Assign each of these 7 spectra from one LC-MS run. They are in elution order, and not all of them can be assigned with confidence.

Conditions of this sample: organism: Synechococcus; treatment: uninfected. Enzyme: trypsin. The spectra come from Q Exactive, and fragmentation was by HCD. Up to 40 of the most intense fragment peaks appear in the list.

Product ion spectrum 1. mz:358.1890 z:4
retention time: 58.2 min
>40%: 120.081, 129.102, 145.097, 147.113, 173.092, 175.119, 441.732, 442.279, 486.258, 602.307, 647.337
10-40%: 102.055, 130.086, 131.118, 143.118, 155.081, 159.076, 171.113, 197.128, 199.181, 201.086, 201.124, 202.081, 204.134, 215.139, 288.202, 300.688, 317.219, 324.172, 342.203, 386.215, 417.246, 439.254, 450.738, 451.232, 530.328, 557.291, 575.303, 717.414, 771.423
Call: LLDPASNAPTHHR as its M+1 isotope
How sure: weak
Labelled peaks: y1+ = 175.119, a2+ = 199.181, y5++ = 324.172, b3+ = 342.203, b4+ = 439.254, y5+ = 647.337

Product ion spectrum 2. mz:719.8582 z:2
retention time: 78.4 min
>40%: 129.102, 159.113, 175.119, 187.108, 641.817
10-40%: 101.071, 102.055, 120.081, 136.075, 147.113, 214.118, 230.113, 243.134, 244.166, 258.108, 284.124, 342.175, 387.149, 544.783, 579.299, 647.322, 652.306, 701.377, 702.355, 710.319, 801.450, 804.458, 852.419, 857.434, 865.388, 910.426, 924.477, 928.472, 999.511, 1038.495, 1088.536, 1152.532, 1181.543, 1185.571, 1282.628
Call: (cam)-VPGEAAGPNAELEK
How sure: weak
Labelled peaks: immonium E = 102.055, a1+ = 129.102, y1+ = 147.113, internal GEA = 258.108, internal PGE = 284.124, y13++ = 641.817, y8+ = 857.434, y9+ = 928.472, y10+ = 999.511, y12+ = 1185.571, y13+ = 1282.628

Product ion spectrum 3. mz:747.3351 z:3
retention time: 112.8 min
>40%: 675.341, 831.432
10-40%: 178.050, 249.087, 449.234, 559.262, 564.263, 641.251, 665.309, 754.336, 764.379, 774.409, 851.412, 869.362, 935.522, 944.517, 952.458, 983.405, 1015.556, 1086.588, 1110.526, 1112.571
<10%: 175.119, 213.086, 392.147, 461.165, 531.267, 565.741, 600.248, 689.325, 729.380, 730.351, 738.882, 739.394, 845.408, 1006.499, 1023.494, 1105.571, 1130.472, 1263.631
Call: HTDATDIDNFSATSVTN(deam)NSTK
How sure: strong
Calculated mass: 2238.9877 Da
Share of listed intensity explained: 36%
Bond coverage: 12 of 20
Labelled peaks: y4+ = 449.234, y5+ = 564.263, b10++ = 565.741, b11-H2O++ = 600.248, b6+ = 641.251, y6+ = 665.309, b7+ = 754.336, y7+ = 764.379, y8+ = 851.412, b8+ = 869.362, y9+ = 952.458, b9+ = 983.405, y10+ = 1023.494, y11+ = 1110.526, b10+ = 1130.472

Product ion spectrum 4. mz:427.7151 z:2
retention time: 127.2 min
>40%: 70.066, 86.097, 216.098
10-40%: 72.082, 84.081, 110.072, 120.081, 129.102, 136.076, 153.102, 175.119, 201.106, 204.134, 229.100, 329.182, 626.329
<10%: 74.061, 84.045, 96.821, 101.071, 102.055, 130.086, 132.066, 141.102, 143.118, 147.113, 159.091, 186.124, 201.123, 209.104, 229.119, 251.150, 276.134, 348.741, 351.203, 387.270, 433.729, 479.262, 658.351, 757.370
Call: PMFGAFGK
How sure: very strong
Calculated mass: 853.4156 Da
Share of listed intensity explained: 44%
Bond coverage: 6 of 7
Labelled peaks: immonium P = 70.066, immonium K-NH3 = 84.081, immonium F = 120.081, y1-H2O+ = 129.102, y1-NH3+ = 130.086, y1+ = 147.113, y2-H2O+ = 186.124, a2+ = 201.106, y2+ = 204.134, b2+ = 229.100, internal FGA = 276.134, y3+ = 351.203, y5+ = 479.262, y6+ = 626.329, y7+ = 757.370

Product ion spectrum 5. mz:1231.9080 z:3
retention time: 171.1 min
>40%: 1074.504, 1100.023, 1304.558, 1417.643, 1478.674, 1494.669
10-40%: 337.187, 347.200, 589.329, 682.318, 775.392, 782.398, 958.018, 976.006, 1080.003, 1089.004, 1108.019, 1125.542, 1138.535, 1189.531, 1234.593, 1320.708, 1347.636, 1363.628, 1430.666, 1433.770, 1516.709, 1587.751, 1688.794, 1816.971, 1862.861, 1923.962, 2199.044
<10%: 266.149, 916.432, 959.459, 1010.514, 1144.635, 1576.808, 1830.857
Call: M(ox)QNLRPDYTVEMPPAASSTAVLDDPSDADLEATR as its M+1 isotope
How sure: strong
Calculated mass: 3691.6982 Da
Share of listed intensity explained: 72%
Bond coverage: 13 of 33
Labelled peaks: internal PPA = 266.149, internal PPAA = 337.187, y3+ = 347.200, y5+ = 589.329, b11++ = 682.318, y7+ = 775.392, y10+ = 1074.504, b20-H2O++ = 1080.003, b20++ = 1089.004, y22++ = 1100.023, b21++ = 1138.535, y11+ = 1189.531, b10+ = 1234.593, y12+ = 1304.558, b11+ = 1363.628, y13+ = 1417.643, b12-CH4SO+ = 1430.666, b12+ = 1494.669, y14+ = 1516.709, y15+ = 1587.751, b16+ = 1830.857, y18+ = 1862.861, y22+ = 2199.044

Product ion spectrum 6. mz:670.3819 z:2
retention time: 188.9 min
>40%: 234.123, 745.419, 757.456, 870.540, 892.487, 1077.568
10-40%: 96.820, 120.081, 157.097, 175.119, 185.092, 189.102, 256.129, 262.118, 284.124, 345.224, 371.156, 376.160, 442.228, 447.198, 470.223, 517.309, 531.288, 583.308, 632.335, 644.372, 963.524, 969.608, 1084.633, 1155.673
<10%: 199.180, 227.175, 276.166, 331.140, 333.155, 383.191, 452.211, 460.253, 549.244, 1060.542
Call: SPADVLILADVAR
How sure: very strong
Calculated mass: 1338.7507 Da
Share of listed intensity explained: 42%
Bond coverage: 10 of 12
Labelled peaks: a2+ = 157.097, y1+ = 175.119, b2+ = 185.092, b3+ = 256.129, internal PAD = 284.124, y3+ = 345.224, b4+ = 371.156, internal PADV = 383.191, a5+ = 442.228, b5-H2O+ = 452.211, y4+ = 460.253, b5+ = 470.223, y5+ = 531.288, b6+ = 583.308, y6+ = 644.372, y7+ = 757.456, y8+ = 870.540, y9+ = 969.608, y10+ = 1084.633, y11+ = 1155.673

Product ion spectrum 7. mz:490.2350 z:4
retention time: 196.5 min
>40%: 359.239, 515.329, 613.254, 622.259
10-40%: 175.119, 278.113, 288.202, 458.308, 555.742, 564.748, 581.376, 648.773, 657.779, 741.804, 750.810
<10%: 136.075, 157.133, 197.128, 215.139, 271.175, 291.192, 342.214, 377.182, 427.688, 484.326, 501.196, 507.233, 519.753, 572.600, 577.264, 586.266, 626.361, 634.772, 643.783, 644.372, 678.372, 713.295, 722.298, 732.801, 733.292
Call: EIATAYNVLDDAEGVALR, carrying a calcium ion in place of two protons (+37.947 Da) at an undetermined site
How sure: weak
Labelled peaks: immonium Y = 136.075, y1+ = 175.119, a2+ = 215.139, y2-NH3+ = 271.175, y2+ = 288.202, y3-NH3+ = 342.214, y3+ = 359.239, internal YNV = 377.182, y4+ = 458.308, y5+ = 515.329, y6-H2O+ = 626.361, y6+ = 644.372